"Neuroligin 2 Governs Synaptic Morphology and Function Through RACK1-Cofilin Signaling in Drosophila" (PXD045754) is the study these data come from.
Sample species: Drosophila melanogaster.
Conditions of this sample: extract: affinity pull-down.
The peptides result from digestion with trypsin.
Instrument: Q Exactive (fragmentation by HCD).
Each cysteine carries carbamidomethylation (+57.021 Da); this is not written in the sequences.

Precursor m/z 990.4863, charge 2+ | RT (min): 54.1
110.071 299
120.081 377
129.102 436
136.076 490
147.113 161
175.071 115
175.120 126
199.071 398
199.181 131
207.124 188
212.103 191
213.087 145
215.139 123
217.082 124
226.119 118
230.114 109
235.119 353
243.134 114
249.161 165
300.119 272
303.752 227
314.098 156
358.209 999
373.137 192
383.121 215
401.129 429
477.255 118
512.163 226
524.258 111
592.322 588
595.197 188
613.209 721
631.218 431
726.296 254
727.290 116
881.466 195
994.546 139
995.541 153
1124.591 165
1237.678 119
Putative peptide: (pyro)-QSDSETLLELAAFPHPNK 0.99
Modified residues: cyclisation to pyroglutamate on the N-terminus | Elemental formula: C88H134N22O30 | Precursor mass error: -2.8 ppm | Stretches of unproven order: Q1-S2, E5-T6, L7-E9, A11-F13, P14-H15, P16-N17
Labelled peaks: 110.071 imm. H, 120.081 imm. F, 129.102 y1-H2O, 147.113 y1, 199.071 b2, 207.124 internal PH-CO, 212.103 internal PN, 215.139 internal TL, 217.082 internal SE, 235.119 internal PH, 243.134 internal LE, 314.098 b3, 358.209 y3, 373.137 a4, 383.121 b4-H2O, 401.129 b4, 477.255 y4-H2O, 512.163 b5-H2O, 592.322 y5, 613.209 b6-H2O, 631.218 b6, 726.296 b7-H2O, 881.466 y8, 994.546 y9, 995.541 y9 iso1